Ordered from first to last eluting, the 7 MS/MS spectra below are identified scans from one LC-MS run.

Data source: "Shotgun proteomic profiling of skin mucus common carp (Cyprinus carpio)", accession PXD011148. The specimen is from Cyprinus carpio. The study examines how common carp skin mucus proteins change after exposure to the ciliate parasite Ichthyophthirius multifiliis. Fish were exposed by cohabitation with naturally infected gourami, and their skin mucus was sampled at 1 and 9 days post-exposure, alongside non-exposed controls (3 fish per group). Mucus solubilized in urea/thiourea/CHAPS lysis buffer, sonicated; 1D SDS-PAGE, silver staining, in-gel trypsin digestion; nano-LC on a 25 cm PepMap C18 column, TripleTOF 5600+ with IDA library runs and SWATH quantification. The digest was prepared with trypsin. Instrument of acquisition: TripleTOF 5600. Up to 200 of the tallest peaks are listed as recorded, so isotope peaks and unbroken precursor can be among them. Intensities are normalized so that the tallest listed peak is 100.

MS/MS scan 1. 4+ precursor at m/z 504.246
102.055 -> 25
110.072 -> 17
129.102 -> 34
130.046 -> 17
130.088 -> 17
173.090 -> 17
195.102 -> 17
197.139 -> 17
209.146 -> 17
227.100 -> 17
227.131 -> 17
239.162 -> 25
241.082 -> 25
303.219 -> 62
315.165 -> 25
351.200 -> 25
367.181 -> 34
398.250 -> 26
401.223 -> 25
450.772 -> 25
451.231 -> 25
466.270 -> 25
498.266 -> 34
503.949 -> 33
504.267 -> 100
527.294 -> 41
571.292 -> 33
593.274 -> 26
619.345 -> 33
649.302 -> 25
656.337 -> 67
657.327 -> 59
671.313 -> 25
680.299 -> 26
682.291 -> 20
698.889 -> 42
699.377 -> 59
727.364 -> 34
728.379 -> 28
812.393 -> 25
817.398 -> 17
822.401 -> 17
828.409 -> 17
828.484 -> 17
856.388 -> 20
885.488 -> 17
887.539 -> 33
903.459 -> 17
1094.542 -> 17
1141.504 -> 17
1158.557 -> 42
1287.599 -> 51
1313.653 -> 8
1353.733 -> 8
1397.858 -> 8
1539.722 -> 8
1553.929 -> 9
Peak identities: imm E (102.06) | b3+ (398.25) | b4+ (527.29) | b10++ (593.27) | b5+ (656.34) | y12-NH3++ (671.31) | a6+ (699.38) | b6+ (727.36) | y10+ (1158.56) | y11+ (1287.60)
Likeliest peptide: RQLEEAEEEAQRANANR [highly likely, 90%]
Chemical formula: C79H132N30O32
Bond coverage: 6 of 16

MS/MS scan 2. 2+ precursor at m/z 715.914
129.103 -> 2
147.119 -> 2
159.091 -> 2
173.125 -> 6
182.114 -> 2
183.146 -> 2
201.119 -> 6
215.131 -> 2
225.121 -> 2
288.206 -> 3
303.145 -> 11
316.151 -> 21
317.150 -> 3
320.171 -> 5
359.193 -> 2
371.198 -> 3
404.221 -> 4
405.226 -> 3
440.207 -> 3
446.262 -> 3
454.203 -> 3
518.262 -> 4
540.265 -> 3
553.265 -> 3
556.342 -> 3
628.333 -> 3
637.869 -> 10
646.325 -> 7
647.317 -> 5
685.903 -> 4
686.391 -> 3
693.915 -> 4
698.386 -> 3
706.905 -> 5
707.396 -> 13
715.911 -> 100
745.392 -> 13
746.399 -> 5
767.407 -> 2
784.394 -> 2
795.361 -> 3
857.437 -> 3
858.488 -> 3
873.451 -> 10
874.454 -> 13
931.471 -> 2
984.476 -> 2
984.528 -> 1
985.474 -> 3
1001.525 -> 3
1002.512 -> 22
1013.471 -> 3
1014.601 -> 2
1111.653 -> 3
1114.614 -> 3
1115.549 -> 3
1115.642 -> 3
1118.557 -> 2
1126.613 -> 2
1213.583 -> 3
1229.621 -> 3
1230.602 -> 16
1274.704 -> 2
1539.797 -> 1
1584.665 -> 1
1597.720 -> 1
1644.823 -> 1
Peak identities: y2+ (288.21) | b2-NH3+ (303.15) | b2+ (320.17) | y10++ (556.34) | precursor-H2O++ (706.91) | precursor-NH3++ (707.40) | b7+ (745.39) | b7+ 13C (746.40) | b8+ (858.49) | b9+ (1014.60) | y10+ (1111.65) | b10-NH3+ (1126.61)
Likeliest peptide: YRPGTVALREIR [highly likely, 90%]
Chemical formula: C63H107N21O17
Bond coverage: 5 of 11

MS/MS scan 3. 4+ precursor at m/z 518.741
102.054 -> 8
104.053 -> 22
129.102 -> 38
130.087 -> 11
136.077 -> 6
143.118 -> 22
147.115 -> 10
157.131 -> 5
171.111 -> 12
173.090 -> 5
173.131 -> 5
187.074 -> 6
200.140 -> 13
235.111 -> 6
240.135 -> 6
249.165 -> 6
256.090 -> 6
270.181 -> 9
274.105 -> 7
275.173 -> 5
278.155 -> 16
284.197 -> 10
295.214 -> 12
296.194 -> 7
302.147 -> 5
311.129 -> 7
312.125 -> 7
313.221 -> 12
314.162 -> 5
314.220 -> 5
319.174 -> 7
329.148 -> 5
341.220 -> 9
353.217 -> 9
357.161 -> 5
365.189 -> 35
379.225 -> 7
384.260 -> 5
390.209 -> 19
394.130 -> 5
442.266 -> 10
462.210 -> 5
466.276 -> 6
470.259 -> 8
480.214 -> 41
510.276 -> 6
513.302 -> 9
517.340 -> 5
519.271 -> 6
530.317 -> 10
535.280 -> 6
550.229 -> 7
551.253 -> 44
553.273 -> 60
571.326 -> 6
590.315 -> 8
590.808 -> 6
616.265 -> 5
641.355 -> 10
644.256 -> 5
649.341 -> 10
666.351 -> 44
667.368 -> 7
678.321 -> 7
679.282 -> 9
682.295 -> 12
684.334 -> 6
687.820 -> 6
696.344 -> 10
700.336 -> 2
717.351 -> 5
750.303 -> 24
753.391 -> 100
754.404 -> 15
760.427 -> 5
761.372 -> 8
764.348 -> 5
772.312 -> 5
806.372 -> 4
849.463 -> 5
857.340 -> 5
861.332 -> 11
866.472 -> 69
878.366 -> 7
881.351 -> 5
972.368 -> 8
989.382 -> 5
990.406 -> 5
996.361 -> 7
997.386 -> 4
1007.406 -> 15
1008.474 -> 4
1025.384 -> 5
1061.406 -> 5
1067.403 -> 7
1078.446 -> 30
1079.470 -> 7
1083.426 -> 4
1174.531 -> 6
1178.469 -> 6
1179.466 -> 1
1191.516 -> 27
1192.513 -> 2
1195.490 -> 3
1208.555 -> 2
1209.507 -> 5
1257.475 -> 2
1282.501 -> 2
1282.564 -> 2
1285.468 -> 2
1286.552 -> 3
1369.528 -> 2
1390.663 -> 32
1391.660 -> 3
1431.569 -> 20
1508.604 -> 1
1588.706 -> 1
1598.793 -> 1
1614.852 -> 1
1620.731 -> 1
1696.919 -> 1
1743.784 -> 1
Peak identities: imm E (102.05) | imm M (104.05) | y1-H2O+ (129.10) | y1-NH3+ (130.09) | imm Y (136.08) | y1+ (147.12) | b2+ (200.14) | int ADS (274.11) | y2+ (278.16) | b3-H2O+ (295.21) | b3-NH3+ (296.19) | b3+ (313.22) | int AEQ (329.15) | y3+ (365.19) | b4+ (384.26) | int KLAE (442.27) | y4-H2O+ (462.21) | y4+ (480.21) | b5+ (513.30) | int RYDD (550.23) | y5+ (551.25) | y10++ (616.27) | b6+ (641.36) | y6+ (682.30) | b13++ (761.37) | b12+ (1390.66) | b12+ 13C (1391.66) | y12+ (1431.57)
Likeliest peptide: AKLAEQAERYDDMADSMK [almost certain, 99%]
Chemical formula: C85H138N24O32S2
Bond coverage: 12 of 17

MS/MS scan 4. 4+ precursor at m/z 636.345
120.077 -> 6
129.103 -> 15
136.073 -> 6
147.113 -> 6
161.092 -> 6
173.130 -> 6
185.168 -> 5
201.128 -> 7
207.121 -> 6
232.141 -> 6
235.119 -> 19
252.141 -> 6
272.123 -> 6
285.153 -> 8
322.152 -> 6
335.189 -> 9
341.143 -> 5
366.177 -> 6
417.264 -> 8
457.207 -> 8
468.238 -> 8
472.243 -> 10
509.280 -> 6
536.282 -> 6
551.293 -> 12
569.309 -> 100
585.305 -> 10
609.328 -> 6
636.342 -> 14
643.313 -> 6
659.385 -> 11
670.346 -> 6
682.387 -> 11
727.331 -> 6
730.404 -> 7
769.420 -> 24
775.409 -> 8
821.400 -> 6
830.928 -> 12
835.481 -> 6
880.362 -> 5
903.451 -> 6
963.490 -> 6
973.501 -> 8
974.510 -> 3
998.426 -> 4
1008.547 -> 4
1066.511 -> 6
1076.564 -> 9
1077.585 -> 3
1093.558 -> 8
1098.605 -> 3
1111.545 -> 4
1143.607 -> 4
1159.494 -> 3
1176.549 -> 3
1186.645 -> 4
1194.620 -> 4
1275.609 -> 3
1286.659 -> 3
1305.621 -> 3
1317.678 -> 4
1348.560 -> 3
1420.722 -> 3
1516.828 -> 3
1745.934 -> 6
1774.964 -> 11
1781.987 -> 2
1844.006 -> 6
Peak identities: y1-H2O+ (129.10) | y1+ (147.11) | a2+ (161.09) | int PH-CO (207.12) | int PH (235.12) | b3-H2O+ (272.12) | y5++ (285.15) | int PHS (322.15) | y3+ (335.19) | y4+ (472.24) | y5-H2O+ (551.29) | y5+ (569.31) | precursor++++ (636.34) | b7-H2O+ (670.35) | y6+ (682.39) | y7+ (769.42) | b18++ (830.93) | b10+ (963.49) | b11+ (1076.56) | y11-H2O+ (1093.56) | y22++ (1098.61) | b12-H2O+ (1186.65)
Likeliest peptide: TSTGNKVFGALKGAVDGGLSIPHSTK [highly likely, 90%]
Chemical formula: C111H184N32O36
Bond coverage: 10 of 25

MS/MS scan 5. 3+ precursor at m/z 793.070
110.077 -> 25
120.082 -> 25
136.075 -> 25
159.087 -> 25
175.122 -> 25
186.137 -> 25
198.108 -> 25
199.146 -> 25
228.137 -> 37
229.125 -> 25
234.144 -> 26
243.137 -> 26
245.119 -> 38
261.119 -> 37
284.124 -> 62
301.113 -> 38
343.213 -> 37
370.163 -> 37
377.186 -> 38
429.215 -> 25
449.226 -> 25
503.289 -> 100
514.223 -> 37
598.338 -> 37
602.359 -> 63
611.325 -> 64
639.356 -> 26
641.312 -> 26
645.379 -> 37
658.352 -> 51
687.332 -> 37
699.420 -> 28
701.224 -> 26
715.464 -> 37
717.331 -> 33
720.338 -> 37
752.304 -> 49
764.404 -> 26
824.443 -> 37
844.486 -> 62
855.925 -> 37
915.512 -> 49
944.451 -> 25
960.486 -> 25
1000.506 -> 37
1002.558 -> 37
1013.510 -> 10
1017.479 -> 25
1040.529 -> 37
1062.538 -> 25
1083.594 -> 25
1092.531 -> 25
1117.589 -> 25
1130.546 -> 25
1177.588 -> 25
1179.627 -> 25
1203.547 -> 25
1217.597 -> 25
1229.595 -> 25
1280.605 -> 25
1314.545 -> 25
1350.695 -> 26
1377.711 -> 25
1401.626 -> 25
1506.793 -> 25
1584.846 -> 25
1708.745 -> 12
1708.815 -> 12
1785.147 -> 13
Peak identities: imm Y (136.08) | y1+ (175.12) | y4+ (503.29) | y5+ (602.36) | y7+ (844.49) | y8+ (915.51) | y9+ (1002.56) | b10+ (1040.53) | y10+ (1117.59) | y16+ (1708.82)
Likeliest peptide: MLPTIIADNAGYDSAELVSQLR [highly likely, 90%]
Chemical formula: C103H169N27O35S
Bond coverage: 9 of 21

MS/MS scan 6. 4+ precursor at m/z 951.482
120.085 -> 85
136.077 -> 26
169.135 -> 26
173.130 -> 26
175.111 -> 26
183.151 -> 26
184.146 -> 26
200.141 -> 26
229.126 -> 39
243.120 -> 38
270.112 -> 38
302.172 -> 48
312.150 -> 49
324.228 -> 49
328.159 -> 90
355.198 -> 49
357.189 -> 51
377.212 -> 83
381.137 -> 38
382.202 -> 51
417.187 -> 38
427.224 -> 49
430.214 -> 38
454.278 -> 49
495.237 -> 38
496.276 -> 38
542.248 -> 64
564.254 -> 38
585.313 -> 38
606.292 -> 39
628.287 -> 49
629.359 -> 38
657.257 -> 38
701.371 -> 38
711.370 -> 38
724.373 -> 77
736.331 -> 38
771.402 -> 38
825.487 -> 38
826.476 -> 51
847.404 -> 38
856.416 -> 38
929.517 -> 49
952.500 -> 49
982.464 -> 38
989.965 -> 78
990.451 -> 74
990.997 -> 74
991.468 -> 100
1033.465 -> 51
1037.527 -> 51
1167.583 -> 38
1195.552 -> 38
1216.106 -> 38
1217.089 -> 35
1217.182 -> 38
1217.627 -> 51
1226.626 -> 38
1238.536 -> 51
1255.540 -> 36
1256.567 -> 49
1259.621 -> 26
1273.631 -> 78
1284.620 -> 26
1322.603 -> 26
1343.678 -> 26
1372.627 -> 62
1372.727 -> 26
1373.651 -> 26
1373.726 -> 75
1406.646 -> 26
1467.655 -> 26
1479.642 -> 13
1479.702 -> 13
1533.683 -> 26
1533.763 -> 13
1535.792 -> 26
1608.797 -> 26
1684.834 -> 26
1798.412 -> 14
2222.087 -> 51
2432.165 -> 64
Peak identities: imm Y (136.08) | a3+ (229.13) | int PLL (324.23) | b4+ (328.16) | y3+ (377.21) | b5+ (427.22) | y13+++ (495.24) | int PGDII (496.28) | b6+ (542.25) | y11++ (628.29) | y18++ (989.97) | y21++ (1167.58) | y22++ (1216.11) | b23++ (1217.18) | y11-NH3+ (1238.54) | y11+ (1255.54) | b12+ (1273.63) | b13+ (1372.73)
Likeliest peptide: AGQAVDDFIDKLVPLLEPGDIIIDGGNSEYRDTTR [highly likely, 90%]
Chemical formula: C166H264N44O58
Bond coverage: 11 of 34

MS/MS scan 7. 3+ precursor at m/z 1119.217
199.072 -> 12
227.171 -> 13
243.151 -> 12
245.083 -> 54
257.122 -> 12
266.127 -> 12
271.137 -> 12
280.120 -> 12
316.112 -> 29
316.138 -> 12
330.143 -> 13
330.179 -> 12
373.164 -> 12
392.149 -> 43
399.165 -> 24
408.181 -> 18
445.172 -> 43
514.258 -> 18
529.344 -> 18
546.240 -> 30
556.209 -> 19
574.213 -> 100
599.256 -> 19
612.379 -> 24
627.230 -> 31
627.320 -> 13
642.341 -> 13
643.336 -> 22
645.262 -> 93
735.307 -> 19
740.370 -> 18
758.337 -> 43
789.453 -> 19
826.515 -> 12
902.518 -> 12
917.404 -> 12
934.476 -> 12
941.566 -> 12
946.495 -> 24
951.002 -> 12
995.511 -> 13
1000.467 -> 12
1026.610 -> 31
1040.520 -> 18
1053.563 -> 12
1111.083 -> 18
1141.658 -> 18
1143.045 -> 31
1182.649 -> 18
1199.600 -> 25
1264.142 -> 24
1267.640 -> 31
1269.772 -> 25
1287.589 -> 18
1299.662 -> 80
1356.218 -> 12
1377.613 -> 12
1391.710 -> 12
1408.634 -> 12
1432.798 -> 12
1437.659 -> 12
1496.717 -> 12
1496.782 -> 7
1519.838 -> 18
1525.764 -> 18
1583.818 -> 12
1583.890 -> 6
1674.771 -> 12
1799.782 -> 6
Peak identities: int DEA (316.11) | b3+ (330.14) | y5-NH3++ (330.18) | b4+ (445.17) | y4+ (529.34) | b5-H2O+ (556.21) | b5+ (574.21) | y5-CH4SO+ (612.38) | b6-H2O+ (627.23) | b6+ (645.26) | b7+ (758.34) | y6+ (789.45) | y10-CH4SO+ (1141.66) | y20++ (1199.60) | y21++ (1264.14) | b12+ (1287.59) | y22++ (1299.66) | y23++ (1356.22) | y24++ (1391.71) | b14-H2O+ (1496.72) | y13-CH4SO+ (1519.84) | y13+ (1583.82)
Likeliest peptide: [Gln->pyro-Glu]-QAFDEAIAELDTLNEESYKDSTLIM[Oxidation]QLLR [highly likely, 90%]
Chemical formula: C146H231N35O53S
Bond coverage: 11 of 28